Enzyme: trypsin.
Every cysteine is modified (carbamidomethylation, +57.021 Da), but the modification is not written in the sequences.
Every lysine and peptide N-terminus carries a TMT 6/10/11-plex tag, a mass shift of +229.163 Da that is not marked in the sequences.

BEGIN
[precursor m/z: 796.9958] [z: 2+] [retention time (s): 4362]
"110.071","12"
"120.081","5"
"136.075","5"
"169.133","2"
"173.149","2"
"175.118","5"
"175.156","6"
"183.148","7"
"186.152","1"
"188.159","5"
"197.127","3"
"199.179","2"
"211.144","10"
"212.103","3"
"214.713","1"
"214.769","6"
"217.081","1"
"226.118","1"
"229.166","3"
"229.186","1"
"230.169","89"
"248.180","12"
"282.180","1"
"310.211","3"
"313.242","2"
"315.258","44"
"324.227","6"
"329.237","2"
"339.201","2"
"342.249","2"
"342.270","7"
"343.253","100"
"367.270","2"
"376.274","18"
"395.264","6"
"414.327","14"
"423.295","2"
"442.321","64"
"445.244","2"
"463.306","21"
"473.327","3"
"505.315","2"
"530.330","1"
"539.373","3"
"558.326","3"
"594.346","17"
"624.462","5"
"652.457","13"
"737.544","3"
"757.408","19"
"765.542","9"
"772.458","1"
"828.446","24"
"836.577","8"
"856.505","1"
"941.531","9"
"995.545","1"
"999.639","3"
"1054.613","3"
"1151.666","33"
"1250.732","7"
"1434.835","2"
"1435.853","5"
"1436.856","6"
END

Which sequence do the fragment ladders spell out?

Precursor m/z 796.9958, charge 2+, neutral mass 1591.977 Da.

Here is the y series, read from the C-terminus and starting from water plus a proton (19.018):
y1 376.274: +357.256 = K(+229.16)
y2 463.306: +87.032 = S
y3 594.346: +131.040 = M
y4 757.408: +163.062 = Y
y5 828.446: +71.038 = A
y6 941.531: +113.085 = L/I
y7 1054.613: +113.082 = L/I
y8 1151.666: +97.053 = P
y9 1250.732: +99.066 = V
Subtract the last y ion from the whole peptide (MH+): 342.25 = L/I with the terminal +229.16

Take a proton (1.007) as the start and read the b series from the N-terminus:
b1 343.253: +342.246 = L/I with the terminal +229.16
b2 442.321: +99.068 = V
b3 539.373: +97.052 = P
b4 652.457: +113.084 = L/I
b5 765.542: +113.085 = L/I
b6 836.577: +71.035 = A
b7 999.639: +163.062 = Y
From the final b ion to the full peptide (MH+, water subtracted): 575.33 = residues not identified by this step

The peptide comes out as IVPLIAYMSK, calculated mass 1591.978 Da. Caveat: nothing in these steps tells L from I.

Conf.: 0.99
Matched peaks: 136.075 = Imm-Y; 169.133 = VP-CO internal; 183.148 = PL-CO internal; 197.127 = VP internal; 211.144 = PL internal; 230.169 = cleaved tag; 310.211 = VPL internal; 315.258 = a1; 324.227 = PLI internal; 343.253 = b1; 376.274 = y1; 395.264 = PLIA internal; 414.327 = a2; 423.295 = VPLI internal; 442.321 = b2; 463.306 = y2; 539.373 = b3; 558.326 = PLIAY internal; 594.346 = y3; 624.462 = a4; 652.457 = b4; 737.544 = a5; 757.408 = y4; 765.542 = b5; 828.446 = y5; 836.577 = b6; 941.531 = y6; 999.639 = b7; 1054.613 = y7; 1151.666 = y8; 1250.732 = y9